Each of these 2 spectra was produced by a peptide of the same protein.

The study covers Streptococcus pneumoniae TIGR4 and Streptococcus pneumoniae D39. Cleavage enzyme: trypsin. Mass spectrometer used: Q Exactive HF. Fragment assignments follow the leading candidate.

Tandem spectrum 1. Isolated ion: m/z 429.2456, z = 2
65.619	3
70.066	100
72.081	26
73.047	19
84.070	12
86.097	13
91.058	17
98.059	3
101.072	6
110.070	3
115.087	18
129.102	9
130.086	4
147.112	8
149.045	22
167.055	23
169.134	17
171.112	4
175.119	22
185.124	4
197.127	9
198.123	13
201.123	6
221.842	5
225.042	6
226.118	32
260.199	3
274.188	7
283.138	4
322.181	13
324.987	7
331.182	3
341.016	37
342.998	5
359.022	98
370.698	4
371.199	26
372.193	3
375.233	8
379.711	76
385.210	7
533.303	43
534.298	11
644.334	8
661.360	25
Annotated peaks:
m/z 175.119: y1
m/z 274.188: y2
m/z 375.233: y3
m/z 533.303: y5
m/z 661.360: y6
m/z 331.182: y6++
m/z 379.711: y7++
m/z 197.127: b2
m/z 644.334: y6-NH3
m/z 322.181: y6-H2O++
m/z 371.199: y7-NH3++
m/z 169.134: a2
m/z 198.123: int PQ-CO
m/z 201.123: int TV
m/z 226.118: int PQ
m/z 283.138: int PQG
m/z 70.066: immonium P
m/z 72.081: immonium V
m/z 101.072: immonium Q
Best candidate: VPQGTTVR
Conf.: 99%

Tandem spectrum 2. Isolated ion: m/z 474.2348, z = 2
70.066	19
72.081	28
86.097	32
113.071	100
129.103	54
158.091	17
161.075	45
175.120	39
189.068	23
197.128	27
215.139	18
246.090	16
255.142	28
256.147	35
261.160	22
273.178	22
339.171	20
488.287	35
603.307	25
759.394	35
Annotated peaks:
m/z 175.120: y1
m/z 488.287: y4
m/z 603.307: y5
m/z 759.394: y7
m/z 189.068: b2
m/z 246.090: b3
m/z 158.091: y1-NH3
m/z 161.075: a2
m/z 72.081: immonium V
m/z 86.097: immonium L/I
Best candidate: GMGVDEALR
Conf.: 99%

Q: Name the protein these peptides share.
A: GTPase Obg (obg, Q04KK7, Streptococcus pneumoniae).

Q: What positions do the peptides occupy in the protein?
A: VPQGTTVR (91-98), GMGVDEALR (407-415).

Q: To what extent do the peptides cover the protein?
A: 17 of 436 residues (4%).